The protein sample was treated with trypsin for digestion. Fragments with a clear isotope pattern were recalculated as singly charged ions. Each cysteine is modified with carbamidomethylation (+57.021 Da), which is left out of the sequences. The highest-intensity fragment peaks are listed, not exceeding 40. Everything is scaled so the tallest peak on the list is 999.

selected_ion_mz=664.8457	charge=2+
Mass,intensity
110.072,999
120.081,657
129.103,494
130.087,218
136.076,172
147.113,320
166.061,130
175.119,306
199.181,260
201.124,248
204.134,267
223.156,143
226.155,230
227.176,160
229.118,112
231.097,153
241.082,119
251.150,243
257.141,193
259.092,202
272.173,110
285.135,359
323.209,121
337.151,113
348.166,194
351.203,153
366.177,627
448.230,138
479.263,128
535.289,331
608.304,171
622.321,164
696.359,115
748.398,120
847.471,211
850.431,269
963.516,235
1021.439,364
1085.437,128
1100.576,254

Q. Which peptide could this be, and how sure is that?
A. DIHLEVSPSFGK (99%)

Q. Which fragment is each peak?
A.
immonium H: 110.072
immonium F: 120.081
b3: 366.177
y1-H2O: 129.103
y5: 535.289
y1: 147.113
y8: 850.431
y2: 204.134
y10: 1100.576
a2: 201.124
internal-IH: 251.150
y9: 963.516
y1-NH3: 130.087
b3-H2O: 348.166
b5: 608.304
y6: 622.321
y3: 351.203
internal-IH-CO: 223.156
b4: 479.263
b2: 229.118

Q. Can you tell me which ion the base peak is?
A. The peak at m/z 110.072 is immonium H: the immonium ion of histidine.

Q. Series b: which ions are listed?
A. b2, b3, b4 and b5.

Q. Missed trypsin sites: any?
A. Missed cleavages: none.

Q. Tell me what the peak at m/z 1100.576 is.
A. For m/z 1100.576, the assignment is y10: the last 10 residues (HLEVSPSFGK), charge 1+.